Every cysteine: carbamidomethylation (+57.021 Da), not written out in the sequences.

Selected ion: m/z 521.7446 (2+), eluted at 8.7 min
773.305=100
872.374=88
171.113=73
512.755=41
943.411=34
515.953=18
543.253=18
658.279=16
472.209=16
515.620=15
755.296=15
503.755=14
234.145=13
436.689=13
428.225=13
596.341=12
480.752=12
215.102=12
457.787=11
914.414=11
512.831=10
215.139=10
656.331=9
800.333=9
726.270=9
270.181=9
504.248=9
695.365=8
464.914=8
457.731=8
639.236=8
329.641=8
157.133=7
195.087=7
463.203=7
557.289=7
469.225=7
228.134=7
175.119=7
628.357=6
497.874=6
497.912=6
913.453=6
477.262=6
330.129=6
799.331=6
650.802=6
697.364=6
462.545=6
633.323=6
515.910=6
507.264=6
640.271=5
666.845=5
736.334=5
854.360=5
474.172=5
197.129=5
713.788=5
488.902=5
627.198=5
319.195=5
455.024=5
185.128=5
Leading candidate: VAVDDN[+0.9840]GHSK - very high, 99%
Chemical formula: C42H67N13O18 | Calculated monoisotopic mass: 1041.4727 Da | Error: +1.9 ppm | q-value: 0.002 | Source protein: Polyadenylate-binding protein (TGME49_224850, S8GEW7) | Species: Toxoplasma gondii | Residues the ladder does not order: G7-H8, S9-K10
Annotated peaks:
773.305=100 y7
872.374=88 y8
171.113=73 b2
512.755=41 ?
943.411=34 y9
515.953=18 ?
543.253=18 y5
658.279=16 y6
472.209=16 y9^2+
515.620=15 ?
755.296=15 y7-18
503.755=14 ?
234.145=13 y2
436.689=13 y8^2+
428.225=13 y4
596.341=12 ?
480.752=12 ?
215.102=12 int. VD
457.787=11 ?
914.414=11 ?
512.831=10 ?
215.139=10 ?
656.331=9 ?
800.333=9 ?
726.270=9 ?
270.181=9 b3
504.248=9 ?
695.365=8 ?
464.914=8 ?
457.731=8 ?
639.236=8 ?
329.641=8 y6^2+
157.133=7 ?
195.087=7 int. GH
463.203=7 y9-18^2+
557.289=7 ?
469.225=7 ?
228.134=7 ?
175.119=7 ?
628.357=6 ?
497.874=6 ?
497.912=6 ?
913.453=6 ?
477.262=6 ?
330.129=6 int. VDD
799.331=6 ?
650.802=6 ?
697.364=6 ?
462.545=6 ?
633.323=6 ?
515.910=6 ?
507.264=6 ?
640.271=5 y6-18
666.845=5 ?
736.334=5 ?
854.360=5 y8-18
474.172=5 ?
197.129=5 ?
713.788=5 ?
488.902=5 ?
627.198=5 ?
319.195=5 ?
455.024=5 ?
185.128=5 ?

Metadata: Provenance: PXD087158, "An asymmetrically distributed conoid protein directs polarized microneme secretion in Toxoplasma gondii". The sample was sourced from Toxoplasma gondii ME49. Conditions of this sample: extract: streptavidin enrichment of biotinylated proteins, in-gel tryptic digest. Proteolysis was carried out with trypsin.